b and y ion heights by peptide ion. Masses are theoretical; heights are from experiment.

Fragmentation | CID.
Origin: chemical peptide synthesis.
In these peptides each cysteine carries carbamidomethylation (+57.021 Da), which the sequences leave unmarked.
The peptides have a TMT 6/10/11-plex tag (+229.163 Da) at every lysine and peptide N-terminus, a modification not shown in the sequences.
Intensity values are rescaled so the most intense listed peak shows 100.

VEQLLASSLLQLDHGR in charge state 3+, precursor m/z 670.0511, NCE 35
232.140 8 y2
242.617 6 y4(2+)
329.239 4 b1
363.188 4 y6(2+)
369.199 60 y3
419.730 15 y7(2+)
458.281 4 b2
476.272 8 y8(2+)
484.226 50 y4
519.788 44 y9(2+)
563.304 18 y10(2+)
586.340 35 b3
597.310 62 y5
598.823 31 y11(2+)
655.365 24 y12(2+)
699.424 93 b4
725.369 100 y6
775.936 3 y14(2+)
812.508 43 b5
838.453 100 y7
840.457 8 y15(2+)
883.545 33 b6
889.006 29 b14(2+)
917.517 19 b15(2+)
951.537 21 y8
970.577 10 b7
1038.569 17 y9
1057.609 7 b8
1125.601 19 y10
1170.693 8 b9
1196.638 14 y11
1283.777 10 b10
1309.722 1 y12
1411.836 1 b11
1639.947 3 b13

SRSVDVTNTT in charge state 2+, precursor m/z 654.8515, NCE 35
221.113 2 y2
317.202 6 b1
335.156 2 y3
387.719 100 b5(2+)
436.204 4 y4
437.253 13 b6(2+)
473.303 6 b2
487.777 13 b7(2+)
496.754 5 y9(2+)
535.272 12 y5
544.799 49 b8(2+)
560.335 4 b3
595.322 68 b9(2+)
659.404 1 b4
774.431 38 b5
836.400 1 y8
873.499 15 b6
974.547 11 b7
992.501 3 y9
1088.590 13 b8

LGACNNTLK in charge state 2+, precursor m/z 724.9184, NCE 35
343.254 10 b1
376.276 84 y1
400.276 13 b2
409.750 1 y5(2+)
471.313 15 b3
489.360 100 y2
525.284 1 y7(2+)
553.795 4 y8(2+)
590.407 14 y3
631.344 38 b4
704.450 90 y4
745.386 2 b5
818.493 3 y5
859.429 1 b6
960.477 14 b7
978.524 4 y6
1049.561 8 y7
1073.561 28 b8
1106.583 5 y8

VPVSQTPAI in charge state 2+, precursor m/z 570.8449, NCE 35
300.192 54 y3
329.239 10 b1
401.239 10 y4
525.360 7 b3
529.298 2 y5
612.392 3 b4
616.330 4 y6
740.450 12 b5
812.451 10 y8
841.498 100 b6
1009.588 3 b8

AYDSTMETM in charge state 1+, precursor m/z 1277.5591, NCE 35
464.271 7 b2
579.298 62 b3
666.330 13 b4
767.377 26 b5
898.418 36 b6
977.359 1 y8
1027.460 100 b7
1128.508 57 b8

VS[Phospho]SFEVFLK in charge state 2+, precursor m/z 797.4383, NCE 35
329.239 24 b1
376.276 45 y1
489.360 33 y2
496.237 11 b2
583.269 4 b3
636.428 67 y3
730.337 16 b4
735.497 58 y4
859.380 31 b5
864.539 37 y5
958.448 31 b6
1011.608 32 y6
1098.640 100 y7
1105.517 18 b7
1218.601 20 b8
1265.638 10 y8

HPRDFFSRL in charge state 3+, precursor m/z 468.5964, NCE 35
184.118 3 b1(2+)
188.121 1 y3(2+)
261.655 1 y4(2+)
288.203 4 y2
310.695 44 b3(2+)
335.190 1 y5(2+)
367.229 85 b1
368.209 100 b4(2+)
375.235 10 y3
392.703 4 y6(2+)
441.743 9 b5(2+)
464.282 4 b2
515.277 28 b6(2+)
519.280 49 y8(2+)
522.303 16 y4
558.793 26 b7(2+)
620.383 3 b3
636.844 40 b8(2+)
669.372 50 y5
784.399 32 y6

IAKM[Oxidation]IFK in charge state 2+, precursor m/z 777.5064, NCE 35
343.254 43 b1
376.276 100 y1
414.291 22 b2
516.338 10 b5(2+)
523.344 57 y2
570.864 16 y5(2+)
589.872 18 b6(2+)
606.383 31 y6(2+)
636.428 44 y3
771.549 41 b3
783.464 6 y4
918.585 14 b4
1031.669 39 b5
1140.722 34 y5
1178.737 85 b6
1211.759 43 y6

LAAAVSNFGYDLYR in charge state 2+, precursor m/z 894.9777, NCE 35
338.182 5 y2
343.254 49 b1
414.291 60 b2
451.266 83 y3
485.328 77 b3
556.366 98 b4
566.293 11 y4
567.764 2 y9(2+)
652.817 1 y11(2+)
655.434 82 b5
729.357 7 y5
742.466 28 b6
786.378 24 y6
856.509 27 b7
933.446 21 y7
1003.577 23 b8
1047.489 25 y8
1060.599 14 b9
1134.521 100 y9
1223.662 13 b10
1233.590 57 y10
1304.627 60 y11
1338.689 88 b11
1375.664 63 y12
1446.701 91 y13
1451.773 14 b12
1614.837 17 b13

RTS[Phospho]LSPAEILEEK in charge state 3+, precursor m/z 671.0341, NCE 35
193.639 1 b1(2+)
244.163 2 b2(2+)
253.163 1 y2(2+)
317.684 1 y3(2+)
327.662 2 b3(2+)
374.226 2 y4(2+)
376.276 35 y1
384.204 3 b4(2+)
386.271 3 b1
427.720 12 b5(2+)
430.768 1 y5(2+)
476.247 6 b6(2+)
487.319 6 b2
495.289 11 y6(2+)
505.318 42 y2
511.765 12 b7(2+)
530.808 3 y7(2+)
576.287 77 b8(2+)
579.334 17 y8(2+)
622.850 30 y9(2+)
632.829 100 b9(2+)
634.361 85 y3
654.317 16 b3
689.371 33 b10(2+)
747.445 59 y4
753.892 24 b11(2+)
762.892 4 y11(2+)
767.401 6 b4
813.415 2 y12(2+)
818.413 22 b12(2+)
854.433 8 b5
860.529 23 y5
989.572 8 y6
1022.523 6 b7
1060.609 3 y7
1151.566 2 b8
1157.661 20 y8
1244.694 7 y9
1264.650 2 b9

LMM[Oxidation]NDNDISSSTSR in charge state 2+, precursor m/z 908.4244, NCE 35
737.379 100 y7
850.400 43 b5
966.449 71 y9
1079.470 57 b7

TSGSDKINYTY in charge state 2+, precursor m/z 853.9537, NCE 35
331.218 6 b1
418.250 4 b2
475.271 3 b3
517.798 13 b6(2+)
560.235 11 y4
562.303 5 b4
573.306 2 y7(2+)
574.340 19 b7(2+)
616.822 3 y8(2+)
631.361 56 b8(2+)
645.332 3 y9(2+)
673.319 19 y5
677.330 68 b5
688.848 3 y10(2+)
712.893 62 b9(2+)
763.417 100 b10(2+)
1030.577 62 y6
1034.588 3 b6
1145.604 4 y7
1147.672 5 b7
1232.636 2 y8
1261.715 3 b8
1289.657 7 y9
1376.690 10 y10